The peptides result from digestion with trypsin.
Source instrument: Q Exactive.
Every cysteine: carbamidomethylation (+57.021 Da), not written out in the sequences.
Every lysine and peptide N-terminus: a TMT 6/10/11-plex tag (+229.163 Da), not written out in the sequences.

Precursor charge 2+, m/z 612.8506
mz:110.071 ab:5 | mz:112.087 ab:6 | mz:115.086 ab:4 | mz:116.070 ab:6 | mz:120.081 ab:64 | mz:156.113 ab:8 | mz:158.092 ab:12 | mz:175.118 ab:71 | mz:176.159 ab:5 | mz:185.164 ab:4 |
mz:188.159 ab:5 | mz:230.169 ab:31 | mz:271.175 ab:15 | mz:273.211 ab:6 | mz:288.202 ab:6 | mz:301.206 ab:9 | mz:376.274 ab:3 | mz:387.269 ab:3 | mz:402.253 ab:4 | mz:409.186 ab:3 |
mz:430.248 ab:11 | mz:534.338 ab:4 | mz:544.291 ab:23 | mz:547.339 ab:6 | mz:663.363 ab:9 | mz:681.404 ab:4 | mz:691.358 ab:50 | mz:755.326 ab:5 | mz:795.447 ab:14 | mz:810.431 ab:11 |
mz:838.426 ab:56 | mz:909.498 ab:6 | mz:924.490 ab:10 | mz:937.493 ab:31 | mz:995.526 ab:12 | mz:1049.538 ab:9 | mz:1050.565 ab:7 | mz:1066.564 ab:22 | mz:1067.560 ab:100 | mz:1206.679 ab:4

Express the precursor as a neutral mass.
With 1.00728 as the proton mass, (m/z − 1.00728) × 2 = 1223.687 Da.

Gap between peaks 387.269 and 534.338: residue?
Difference 147.069, in line with phenylalanine (F) (residue mass 147.068).

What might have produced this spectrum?
AENFFVLR
ID confidence: confident

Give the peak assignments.
112.087 (immonium R-NH3), 120.081 (immonium F), 158.092 (y1-NH3), 175.118 (y1), 230.169 (cleaved tag), 271.175 (y2-NH3), 273.211 (a1), 288.202 (y2), 301.206 (b1), 387.269 (y3), 402.253 (a2), 409.186 (NFF internal), 430.248 (b2), 534.338 (y4), 544.291 (b3), 663.363 (a4), 681.404 (y5), 691.358 (b4), 795.447 (y6), 810.431 (a5), 838.426 (b5), 909.498 (a6), 924.490 (y7), 937.493 (b6)

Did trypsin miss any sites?
None.

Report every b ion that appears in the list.
b1, b2, b3, b4, b5 and b6.

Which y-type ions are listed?
y1, y2, y3, y4, y5, y6 and y7.